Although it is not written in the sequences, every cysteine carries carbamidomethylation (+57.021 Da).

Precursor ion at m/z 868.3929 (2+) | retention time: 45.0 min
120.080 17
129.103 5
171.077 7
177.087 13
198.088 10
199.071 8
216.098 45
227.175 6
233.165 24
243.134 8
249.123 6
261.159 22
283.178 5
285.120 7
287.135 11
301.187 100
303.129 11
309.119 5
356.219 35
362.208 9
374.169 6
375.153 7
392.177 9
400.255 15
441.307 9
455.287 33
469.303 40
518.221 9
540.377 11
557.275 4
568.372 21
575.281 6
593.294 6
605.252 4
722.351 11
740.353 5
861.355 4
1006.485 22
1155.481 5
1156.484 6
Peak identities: 177.09 = y2 +SA, 392.18 = y4 +SQ, 261.16 = b2 +LF, 362.21 = b3 +T, 593.29 = b6 +SGS, 740.35 = b7 +F, 287.14 = y3-H2O, 374.17 = y4-H2O, 375.15 = y4-NH3, 575.28 = b6-H2O, 722.35 = b7-H2O, 233.17 = a2, 285.12 = int SSQ-H2O, 303.13 = int SSQ, 120.08 = imm F
ID: LFTSGSFSSSQSQSQSA
Conf.: high, 90%
Molecular formula: C72H110N20O30 | Calculated monoisotopic mass: 1734.7697 Da | Mass error: +0.9 ppm | Share of listed intensity explained: 28% | Cleavages seen: 6 of 16 | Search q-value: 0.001 | Source protein: DUF7721 domain-containing protein (SMACR_00186, A0A8S9A4J2) | Residues: 155-171 | Precursor neutral mass: 1734.771 Da | Residues whose order the peaks leave open: L1-F2, S4-S6, S8-Q13, S14-Q15, S16-A17

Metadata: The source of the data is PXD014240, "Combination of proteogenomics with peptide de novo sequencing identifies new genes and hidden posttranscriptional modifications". Source species: Sordaria macrospora. Sample conditions: strain: R19027 (wild type); genotype: wild type; genome: PRJNA391581; material: mycelium; time: 7 days; medium: BMM liquid medium; method: trypsin digestion, pH 8. Digestion of the proteins employed trypsin.